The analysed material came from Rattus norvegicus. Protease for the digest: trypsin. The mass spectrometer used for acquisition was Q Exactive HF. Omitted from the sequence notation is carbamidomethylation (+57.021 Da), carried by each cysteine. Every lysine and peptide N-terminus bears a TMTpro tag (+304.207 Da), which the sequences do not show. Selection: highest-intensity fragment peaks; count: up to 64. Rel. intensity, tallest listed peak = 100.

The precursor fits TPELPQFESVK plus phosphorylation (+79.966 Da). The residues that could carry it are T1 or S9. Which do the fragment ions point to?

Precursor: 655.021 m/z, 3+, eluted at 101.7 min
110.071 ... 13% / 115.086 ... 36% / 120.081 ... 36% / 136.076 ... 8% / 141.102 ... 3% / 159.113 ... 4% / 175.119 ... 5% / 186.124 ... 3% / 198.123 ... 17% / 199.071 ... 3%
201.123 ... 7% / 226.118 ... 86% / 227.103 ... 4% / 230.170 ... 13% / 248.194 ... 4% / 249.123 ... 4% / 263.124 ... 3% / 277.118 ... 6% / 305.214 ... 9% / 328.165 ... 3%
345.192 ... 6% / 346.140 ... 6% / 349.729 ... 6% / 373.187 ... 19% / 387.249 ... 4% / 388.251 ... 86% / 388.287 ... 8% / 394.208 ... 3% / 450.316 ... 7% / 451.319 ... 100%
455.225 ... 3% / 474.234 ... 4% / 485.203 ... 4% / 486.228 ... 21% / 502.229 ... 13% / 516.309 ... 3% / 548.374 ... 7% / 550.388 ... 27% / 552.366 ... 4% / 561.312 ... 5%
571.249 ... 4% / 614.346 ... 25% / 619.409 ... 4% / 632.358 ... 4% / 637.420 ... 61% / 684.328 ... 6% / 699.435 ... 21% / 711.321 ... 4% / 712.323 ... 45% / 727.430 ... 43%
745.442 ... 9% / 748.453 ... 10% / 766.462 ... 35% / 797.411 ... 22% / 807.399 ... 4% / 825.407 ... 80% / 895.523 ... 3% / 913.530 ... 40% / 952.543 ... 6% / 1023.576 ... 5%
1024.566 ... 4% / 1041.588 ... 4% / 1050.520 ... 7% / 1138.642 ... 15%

T1 accounts for y3 at 637.420, b3 at 712.323 and b4 at 825.407, which S9 cannot do. The site turns out to be T1: T(+79.97)PELPQFESVK.

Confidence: 99%
Fragment annotation: imm F at 120.081, PQ-CO internal at 198.123, PQ internal at 226.118, PE internal at 227.103, FE-CO internal at 249.123, FE internal at 277.118, cleaved tag at 305.214, PQF internal at 373.187, y1 at 451.319, b1 at 486.228, PQFE internal at 502.229, y2 at 550.388, y7-NH3 2+ at 561.312, b3-H3PO4 at 614.346, y3-H2O at 619.409, y3 at 637.420, a3 at 684.328, b3 at 712.323, b4-H3PO4 at 727.430, y4-H2O at 748.453, y4 at 766.462, a4 at 797.411, b4-H2O at 807.399, b4 at 825.407, y5-H2O at 895.523, y5 at 913.530, b6-H3PO4 at 952.543, y6-H2O at 1023.576, y6-NH3 at 1024.566, y6 at 1041.588, b6 at 1050.520, y7 at 1138.642